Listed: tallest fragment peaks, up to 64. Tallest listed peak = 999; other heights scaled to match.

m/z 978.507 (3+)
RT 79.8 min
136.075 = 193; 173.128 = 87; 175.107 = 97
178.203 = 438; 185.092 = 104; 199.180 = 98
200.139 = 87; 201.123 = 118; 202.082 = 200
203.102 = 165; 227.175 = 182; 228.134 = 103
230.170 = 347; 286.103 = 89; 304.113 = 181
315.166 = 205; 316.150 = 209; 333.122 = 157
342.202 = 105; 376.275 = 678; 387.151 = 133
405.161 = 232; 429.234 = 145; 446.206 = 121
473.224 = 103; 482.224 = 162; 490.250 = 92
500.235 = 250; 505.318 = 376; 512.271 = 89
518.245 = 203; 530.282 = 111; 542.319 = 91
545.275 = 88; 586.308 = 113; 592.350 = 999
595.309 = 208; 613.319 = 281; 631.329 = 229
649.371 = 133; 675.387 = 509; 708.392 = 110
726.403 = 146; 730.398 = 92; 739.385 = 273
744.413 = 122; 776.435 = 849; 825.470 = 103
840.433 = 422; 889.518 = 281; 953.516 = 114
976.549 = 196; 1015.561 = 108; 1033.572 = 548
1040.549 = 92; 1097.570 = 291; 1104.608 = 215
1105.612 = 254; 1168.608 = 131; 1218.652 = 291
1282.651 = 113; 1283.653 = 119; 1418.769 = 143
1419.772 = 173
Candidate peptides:
1) TTSDLLLVMSNLYSLNAGSLTM(ox)SEK(tmt)	near certain
Modifications: oxidation on M22 and a TMT 6/10/11-plex tag on K25 | Calculated monoisotopic mass: 2932.4976 Da | Intensity explained: 87% | Bonds covered: 15 of 24 | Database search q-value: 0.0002 | Taxon: Mus musculus | Observed mass: 2932.499 Da | Order taken from the database: S3-D4, V8-L15
Ion assignments:
mz,ion
376.275,y(1)+
505.318,y(2)+
592.350,y(3)+
739.385,y(4)+
840.433,y(5)+
953.516,y(6)+
1040.549,y(7)+
1097.570,y(8)+
1168.608,y(9)+
1282.651,y(10)+
203.102,b(2)+
405.161,b(4)+
518.245,b(5)+
631.329,b(6)+
744.413,b(7)+
675.387,y(4)-CH4SO+
776.435,y(5)-CH4SO+
889.518,y(6)-CH4SO+
976.549,y(7)-CH4SO+
1033.572,y(8)-CH4SO+
1104.608,y(9)-CH4SO+
1218.652,y(10)-CH4SO+
1418.769,y(12)-CH4SO+
185.092,b(2)-H2O+
387.151,b(4)-H2O+
500.235,b(5)-H2O+
613.319,b(6)-H2O+
726.403,b(7)-H2O+
825.470,b(8)-H2O+
175.107,a(2)+
490.250,a(5)+
173.128,internal SL-CO
199.180,internal LL-CO
200.139,internal NL-CO
201.123,internal SL
202.082,internal SN
227.175,internal LL
228.134,internal NL
286.103,internal TSD-H2O
304.113,internal TSD
315.166,internal SNL
316.150,internal SDL
333.122,internal MSN
342.202,internal DLL
429.234,internal SDLL
446.206,internal MSNL
136.075,Y immonium
230.170,cleaved tag
1105.612,y(9)-CH4SO+ M+1
1283.653,y(10)+ M+1
1419.772,y(12)-CH4SO+ M+1

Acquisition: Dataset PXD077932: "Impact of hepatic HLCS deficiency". Organism: Mus musculus. Protease: trypsin. Mass spectrometer Orbitrap Fusion Lumos, fragmentation HCD.